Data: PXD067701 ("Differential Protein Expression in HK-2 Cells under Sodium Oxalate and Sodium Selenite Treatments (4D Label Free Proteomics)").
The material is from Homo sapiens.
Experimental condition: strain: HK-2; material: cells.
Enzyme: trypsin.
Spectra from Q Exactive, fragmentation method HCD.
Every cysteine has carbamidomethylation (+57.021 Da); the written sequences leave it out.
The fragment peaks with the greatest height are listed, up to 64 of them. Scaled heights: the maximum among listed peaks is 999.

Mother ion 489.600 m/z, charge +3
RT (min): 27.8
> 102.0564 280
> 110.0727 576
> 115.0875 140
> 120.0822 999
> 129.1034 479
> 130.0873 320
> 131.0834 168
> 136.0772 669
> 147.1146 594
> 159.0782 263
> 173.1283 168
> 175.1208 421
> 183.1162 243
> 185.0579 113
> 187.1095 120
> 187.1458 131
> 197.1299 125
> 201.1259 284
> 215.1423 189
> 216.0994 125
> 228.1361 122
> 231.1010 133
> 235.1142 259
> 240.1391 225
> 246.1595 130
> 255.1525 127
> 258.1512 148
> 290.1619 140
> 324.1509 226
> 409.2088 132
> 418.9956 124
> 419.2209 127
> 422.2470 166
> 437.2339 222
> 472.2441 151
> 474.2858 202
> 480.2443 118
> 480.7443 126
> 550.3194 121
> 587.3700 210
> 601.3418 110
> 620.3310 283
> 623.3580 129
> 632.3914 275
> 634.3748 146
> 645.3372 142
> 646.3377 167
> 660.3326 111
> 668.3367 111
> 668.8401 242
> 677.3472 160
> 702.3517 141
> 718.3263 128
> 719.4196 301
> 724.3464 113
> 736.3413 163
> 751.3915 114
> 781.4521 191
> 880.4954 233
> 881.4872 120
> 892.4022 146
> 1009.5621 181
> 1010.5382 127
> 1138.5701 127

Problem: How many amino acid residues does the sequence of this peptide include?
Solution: The peptide has 12 residues.

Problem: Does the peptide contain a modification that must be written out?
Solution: No modifications to list.

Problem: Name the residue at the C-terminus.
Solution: It is lysine (K).

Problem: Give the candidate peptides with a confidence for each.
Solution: INTEEVFRPYAK
Confidence in the match: 0.99

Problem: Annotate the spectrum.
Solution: 120.0822 [imm. F], 136.0772 [imm. Y], 147.1146 [y1], 129.1034 [y1-H2O], 130.0873 [y1-NH3], 201.1259 [y2-NH3], 620.3310 [y10++], 102.0564 [imm. E], 668.8401 [y11-NH3++], 880.4954 [y7], 781.4521 [y6], 1009.5621 [y8], 677.3472 [y11++], 634.3748 [y5], 1138.5701 [y9], 228.1361 [b2], 668.3367 [b6-H2O]

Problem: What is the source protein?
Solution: DNA-dependent protein kinase catalytic subunit (PRKDC, P78527), residues 2151 to 2162.

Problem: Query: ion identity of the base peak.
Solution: m/z 120.0822: imm. F, the immonium ion of phenylalanine.

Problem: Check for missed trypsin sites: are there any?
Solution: Missed cleavages: none.

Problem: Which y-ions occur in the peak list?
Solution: y1, y5, y6, y7, y8, y9, y10 and y11.